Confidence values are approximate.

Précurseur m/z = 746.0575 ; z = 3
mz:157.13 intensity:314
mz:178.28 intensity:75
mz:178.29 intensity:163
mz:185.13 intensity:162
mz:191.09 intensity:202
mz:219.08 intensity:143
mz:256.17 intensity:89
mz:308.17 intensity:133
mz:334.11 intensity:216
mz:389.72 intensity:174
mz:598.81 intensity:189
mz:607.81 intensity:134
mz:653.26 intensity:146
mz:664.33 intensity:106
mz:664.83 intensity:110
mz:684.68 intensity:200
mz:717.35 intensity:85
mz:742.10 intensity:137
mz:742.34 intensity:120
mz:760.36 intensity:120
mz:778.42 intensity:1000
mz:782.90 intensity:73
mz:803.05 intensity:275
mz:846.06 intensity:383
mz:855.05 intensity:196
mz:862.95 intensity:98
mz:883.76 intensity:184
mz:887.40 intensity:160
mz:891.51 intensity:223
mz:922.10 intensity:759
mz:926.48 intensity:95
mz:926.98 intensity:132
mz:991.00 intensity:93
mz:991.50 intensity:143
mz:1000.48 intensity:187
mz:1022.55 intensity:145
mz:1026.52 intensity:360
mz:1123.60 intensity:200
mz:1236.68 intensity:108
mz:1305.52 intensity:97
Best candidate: AIAEQC(cam)DVIITMLPNSPHVK (90%)
Explained intensity: 48% | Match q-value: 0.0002 | Protein match: 2-hydroxy-3-oxopropionate reductase (garR, P0ABQ2) | Species: Escherichia coli | Precursor neutral mass: 2235.151 Da | Order taken from the database: A1-I2, Q5-V8, P14-K20
Ions assigned:
778.42	y7
389.72	y7^2
891.51	y8
1022.55	y9
1123.60	y10
1236.68	y11
926.48	y16^2
991.00	y17^2
1026.52	y18^2
684.68	y18^3
185.13	b2
256.17	b3
887.40	b8
1000.48	b9
157.13	a2
926.98	y16^2 iso1
991.50	y17^2 iso1

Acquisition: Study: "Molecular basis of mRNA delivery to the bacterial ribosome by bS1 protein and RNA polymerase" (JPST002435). The sample material stems from Escherichia coli. Whole-cell cross-linking of E. coli, RpoB pull-down, digestion, peptide size-exclusion chromatography fractionation; LC-MS/MS on Orbitrap Fusion Lumos. Conditions of this sample: fraction: peptide SEC fraction 8. Digest: trypsin. The measurements used Orbitrap Fusion Lumos as the mass spectrometer and HCD for fragmentation.